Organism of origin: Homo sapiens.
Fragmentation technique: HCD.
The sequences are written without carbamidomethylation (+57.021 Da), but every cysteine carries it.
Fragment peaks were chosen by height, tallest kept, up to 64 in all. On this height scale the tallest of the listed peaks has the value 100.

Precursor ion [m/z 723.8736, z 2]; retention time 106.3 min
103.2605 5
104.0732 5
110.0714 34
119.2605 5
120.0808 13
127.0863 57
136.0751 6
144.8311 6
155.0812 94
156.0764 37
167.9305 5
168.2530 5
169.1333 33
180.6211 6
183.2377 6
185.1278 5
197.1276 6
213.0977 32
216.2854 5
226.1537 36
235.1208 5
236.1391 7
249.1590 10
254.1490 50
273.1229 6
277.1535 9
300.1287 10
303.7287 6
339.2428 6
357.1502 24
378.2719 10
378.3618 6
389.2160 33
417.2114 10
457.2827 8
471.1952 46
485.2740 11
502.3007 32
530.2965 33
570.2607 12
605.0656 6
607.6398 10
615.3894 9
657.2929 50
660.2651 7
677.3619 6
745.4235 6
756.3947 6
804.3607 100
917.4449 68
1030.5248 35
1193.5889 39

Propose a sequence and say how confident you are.
GPVYLLFSVNGSGH
Confidence: 0.99

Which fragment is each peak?
110.0714 = immonium H; 120.0808 = immonium F; 127.0863 = a2; 136.0751 = immonium Y; 155.0812 = b2; 156.0764 = y1; 169.1333 = int. PV-CO; 197.1276 = int. PV; 213.0977 = y2; 226.1537 = a3; 236.1391 = b3-H2O; 249.1590 = int. YL-CO; 254.1490 = b3; 277.1535 = int. YL; 300.1287 = y3; 357.1502 = y4; 389.2160 = a4; 417.2114 = b4; 471.1952 = y5; 502.3007 = a5; 530.2965 = b5; 570.2607 = y6; 657.2929 = y7; 804.3607 = y8; 917.4449 = y9; 1030.5248 = y10; 1193.5889 = y11

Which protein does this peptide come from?
YTH domain-containing family protein 1 (YTHDF1, Q9BYJ9), residues 432 to 445 (not unique: other genes encoding it, 1).

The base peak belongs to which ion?
The annotation at m/z 804.3607 is y8, which stands for the last 8 residues (FSVNGSGH), charge 1+.